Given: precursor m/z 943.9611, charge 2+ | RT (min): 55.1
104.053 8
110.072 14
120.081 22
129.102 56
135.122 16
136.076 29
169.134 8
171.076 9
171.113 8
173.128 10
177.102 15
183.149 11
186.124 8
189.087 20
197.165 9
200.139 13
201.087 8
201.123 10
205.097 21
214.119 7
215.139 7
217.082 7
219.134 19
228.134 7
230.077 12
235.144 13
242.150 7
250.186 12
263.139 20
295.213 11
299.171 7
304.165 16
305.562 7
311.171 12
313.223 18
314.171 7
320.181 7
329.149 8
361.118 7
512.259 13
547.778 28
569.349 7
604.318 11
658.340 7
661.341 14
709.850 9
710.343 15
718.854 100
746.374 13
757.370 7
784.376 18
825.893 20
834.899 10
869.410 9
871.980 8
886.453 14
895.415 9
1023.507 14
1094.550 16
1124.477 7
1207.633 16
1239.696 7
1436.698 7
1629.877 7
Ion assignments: 219.134 y2 +SI, 320.181 y3 +T, 200.139 b2 +KA, 313.223 b3 +I, 658.340 b6 +SEE, 886.453 b8 +LD, 1023.507 b9 +H, 512.259 b9++, 1094.550 b10 +A, 547.778 b10++, 1207.633 b11 +L, 604.318 b11++, 661.341 b12++ +N, 1436.698 b13 +D, 718.854 b13++, 784.376 b14++ +M, 834.899 b15++ +T, 201.123 y2-H2O, 295.213 b3-H2O, 709.850 b13-H2O++, 710.343 b13-NH3++, 825.893 b15-H2O++, 171.076 int TS-H2O, 189.087 int TS, 217.082 int SE, 228.134 int LN, 230.077 int ND, 299.171 int ALN, 361.118 int NDM, 104.053 imm M, 110.072 imm H
Hits:
1. KAISEELDHALNDMTSI [0.99]
Mods: none
Monoisotopic mass: 1885.9091 Da
Mass error: -0.8 ppm
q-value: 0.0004
From protein: Tropomyosin alpha-1 chain (Tpm1, P58771)
Position in protein: 268-284
Species: Mus musculus
Peptide ends: one end was not made by the enzyme
Stretches of unproven order: K1-A2, S4-E6, L7-D8, S16-I17

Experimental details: The analysed material came from Mus musculus. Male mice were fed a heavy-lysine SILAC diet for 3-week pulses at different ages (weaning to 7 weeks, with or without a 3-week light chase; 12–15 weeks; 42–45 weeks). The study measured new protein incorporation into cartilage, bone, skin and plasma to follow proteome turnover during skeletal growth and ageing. Protease used: trypsin. Ions fragmented via HCD.